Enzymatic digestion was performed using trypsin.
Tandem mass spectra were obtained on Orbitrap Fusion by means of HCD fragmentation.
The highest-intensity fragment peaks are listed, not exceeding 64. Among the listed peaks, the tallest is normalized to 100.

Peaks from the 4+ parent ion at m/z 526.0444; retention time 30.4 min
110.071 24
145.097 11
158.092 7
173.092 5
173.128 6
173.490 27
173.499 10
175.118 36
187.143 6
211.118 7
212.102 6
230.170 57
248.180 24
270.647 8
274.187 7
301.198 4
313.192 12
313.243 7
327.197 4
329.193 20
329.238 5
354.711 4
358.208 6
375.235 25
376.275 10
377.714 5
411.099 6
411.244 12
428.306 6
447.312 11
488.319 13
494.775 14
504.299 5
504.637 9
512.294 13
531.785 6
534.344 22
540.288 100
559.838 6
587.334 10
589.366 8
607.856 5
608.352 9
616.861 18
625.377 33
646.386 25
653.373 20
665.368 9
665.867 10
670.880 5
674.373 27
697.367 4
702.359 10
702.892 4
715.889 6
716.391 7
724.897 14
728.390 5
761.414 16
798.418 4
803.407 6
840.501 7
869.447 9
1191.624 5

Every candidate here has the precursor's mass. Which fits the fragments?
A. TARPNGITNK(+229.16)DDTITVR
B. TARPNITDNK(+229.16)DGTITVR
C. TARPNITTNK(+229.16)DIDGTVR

Pick B, TARPNITDNK(+229.16)DGTITVR. For the b and y ions, the match counts are 9 for A, 20 for B and 12 for C.

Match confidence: 99%
Fragment annotation: 175.118 -> y1, 274.187 -> y2, 375.235 -> y3, 488.319 -> y4, 589.366 -> y5, 646.386 -> y6, 761.414 -> y7, 559.838 -> y8(2+), 616.861 -> y9(2+), 674.373 -> y10(2+), 724.897 -> y11(2+), 173.092 -> b2, 329.193 -> b3, 540.288 -> b5, 270.647 -> b5(2+), 653.373 -> b6, 377.714 -> b7(2+), 869.447 -> b8, 670.880 -> b10(2+), 728.390 -> b11(2+), 158.092 -> y1-NH3, 358.208 -> y3-NH3, 607.856 -> y9-H2O(2+), 608.352 -> y9-NH3(2+), 665.368 -> y10-H2O(2+), 665.867 -> y10-NH3(2+), 715.889 -> y11-H2O(2+), 716.391 -> y11-NH3(2+), 798.418 -> b13-H2O(2+), 145.097 -> a2, 301.198 -> a3, 512.294 -> a5, 625.377 -> a6, 212.102 -> PN internal, 587.334 -> DNK(+229.16) internal, 702.359 -> DNK(+229.16)D internal, 230.170 -> cleaved tag